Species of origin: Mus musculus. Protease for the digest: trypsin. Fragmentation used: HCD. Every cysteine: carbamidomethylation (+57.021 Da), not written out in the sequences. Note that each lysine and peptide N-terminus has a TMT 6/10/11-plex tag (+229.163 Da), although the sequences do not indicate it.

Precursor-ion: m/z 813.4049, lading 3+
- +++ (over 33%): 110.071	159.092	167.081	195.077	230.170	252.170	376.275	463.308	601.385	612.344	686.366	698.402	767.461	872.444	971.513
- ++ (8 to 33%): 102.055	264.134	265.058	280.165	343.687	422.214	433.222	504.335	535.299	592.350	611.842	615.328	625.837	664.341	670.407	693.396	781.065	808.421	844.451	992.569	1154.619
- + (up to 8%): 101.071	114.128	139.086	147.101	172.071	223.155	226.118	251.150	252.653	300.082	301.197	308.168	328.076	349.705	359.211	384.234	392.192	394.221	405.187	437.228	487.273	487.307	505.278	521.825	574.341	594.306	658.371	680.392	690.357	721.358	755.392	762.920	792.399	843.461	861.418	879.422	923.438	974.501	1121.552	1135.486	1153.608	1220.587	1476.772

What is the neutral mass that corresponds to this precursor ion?
Result 2437.193 Da; calc: (m/z − 1.00728) × 3.

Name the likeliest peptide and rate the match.
* EQQAWVIS(ph)PPQPS(ph)PQK [99%]

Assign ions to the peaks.
  101.071 Q immonium
  102.055 E immonium
  159.092 W immonium
  230.170 tag ion
  301.197 y3 2+
  359.211 b1
  376.275 y1
  384.234 y5-H3PO4 2+
  433.222 y5 2+
  487.273 b2
  487.307 y2-NH3
  504.335 y2
  594.306 y8 2+
  601.385 y3
  615.328 b3
  658.371 a4
  670.407 y4-H3PO4
  686.366 b4
  767.461 y5-H3PO4
  844.451 a5
  872.444 b5
  971.513 b6
  992.569 y7-H3PO4
  1153.608 b8-H3PO4